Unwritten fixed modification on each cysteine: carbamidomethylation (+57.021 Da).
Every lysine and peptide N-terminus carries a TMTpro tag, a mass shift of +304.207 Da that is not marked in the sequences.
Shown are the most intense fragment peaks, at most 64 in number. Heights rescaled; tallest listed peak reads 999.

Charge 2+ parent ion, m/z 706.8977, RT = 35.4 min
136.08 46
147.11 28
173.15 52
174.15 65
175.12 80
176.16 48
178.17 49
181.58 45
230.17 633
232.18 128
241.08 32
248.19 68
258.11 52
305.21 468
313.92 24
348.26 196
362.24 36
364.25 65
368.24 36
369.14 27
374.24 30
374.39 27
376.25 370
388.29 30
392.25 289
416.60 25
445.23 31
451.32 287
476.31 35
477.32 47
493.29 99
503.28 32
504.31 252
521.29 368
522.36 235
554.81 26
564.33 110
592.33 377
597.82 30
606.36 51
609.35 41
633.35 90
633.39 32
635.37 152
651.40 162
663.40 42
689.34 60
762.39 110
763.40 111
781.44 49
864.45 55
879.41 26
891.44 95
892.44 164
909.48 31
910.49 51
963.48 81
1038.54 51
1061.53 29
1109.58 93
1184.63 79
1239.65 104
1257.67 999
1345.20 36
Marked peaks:
tag ion	305.21
a1	348.26
b1	376.25
y1	451.32
a2	476.31
b2	504.31
y2	522.36
b3	633.35
y3-H2O	633.39
y3	651.40
b4	762.39
b5	891.44
y5	909.48
Candidate peptides: {"AQEEEAK": "almost certain"}
Precursor mass error: +0.3 ppm
Share of listed intensity explained: 31%
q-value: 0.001
Residues whose order the peaks leave open: none

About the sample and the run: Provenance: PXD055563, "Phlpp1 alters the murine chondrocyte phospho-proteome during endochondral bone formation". The sample derives from Mus musculus. Cleaved with trypsin. For these measurements the instrument was Orbitrap Fusion Lumos.